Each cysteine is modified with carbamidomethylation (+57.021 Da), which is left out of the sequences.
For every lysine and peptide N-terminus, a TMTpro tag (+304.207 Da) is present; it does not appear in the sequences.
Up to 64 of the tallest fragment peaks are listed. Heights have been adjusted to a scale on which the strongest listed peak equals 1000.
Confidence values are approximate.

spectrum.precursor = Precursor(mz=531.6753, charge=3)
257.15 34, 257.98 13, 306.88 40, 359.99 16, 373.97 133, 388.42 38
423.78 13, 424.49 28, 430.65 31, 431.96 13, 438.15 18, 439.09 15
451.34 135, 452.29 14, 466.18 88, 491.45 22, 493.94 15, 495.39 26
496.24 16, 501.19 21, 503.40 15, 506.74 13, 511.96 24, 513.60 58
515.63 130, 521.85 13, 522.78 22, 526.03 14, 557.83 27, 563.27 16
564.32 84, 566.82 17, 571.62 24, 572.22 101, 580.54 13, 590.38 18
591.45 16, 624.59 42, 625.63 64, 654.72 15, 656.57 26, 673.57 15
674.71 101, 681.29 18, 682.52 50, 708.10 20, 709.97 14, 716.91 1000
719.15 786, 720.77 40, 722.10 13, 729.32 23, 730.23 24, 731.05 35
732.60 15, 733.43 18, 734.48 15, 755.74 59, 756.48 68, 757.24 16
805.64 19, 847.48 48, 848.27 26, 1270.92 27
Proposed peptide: SVVRPWIK, very strong
Formula: C63[13C]14H127N15[15N]4O16
Calculated mass: 1592.0059 Da
Error: -1.2 ppm
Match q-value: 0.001
From protein: Histidine ammonia-lyase (Hal, P35492)
Position in protein: 585-592
Taxon: Mus musculus
Precursor neutral mass: 1592.004 Da
Order taken from the database: S1-V2, V3-R4, P5-W6
Identified fragments: y1+ at 451.34; y2+ at 564.32; y4+ at 847.48; y4++ at 424.49; b2+ at 491.45; b4++ at 373.97; b6++ at 515.63; b7++ or b3-H2O+ at 572.22; y1+ isotope at 452.29

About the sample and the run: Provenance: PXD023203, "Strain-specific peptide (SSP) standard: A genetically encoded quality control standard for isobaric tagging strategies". Sample organism: Mus musculus. Experimental condition: material: liver; mixed channels: liver from 8 mouse strains (129S1/SvImJ, A/J, C57BL/6J, CAST/EiJ, NOD/ShiLtJ, NZO/HlLtJ, PWK/PhJ, WSB/EiJ). For digestion, trypsin was used. The instrument was Orbitrap Eclipse, and the fragmentation method was CID. Low-resolution MS/MS; allow 0.5 m/z on fragment masses.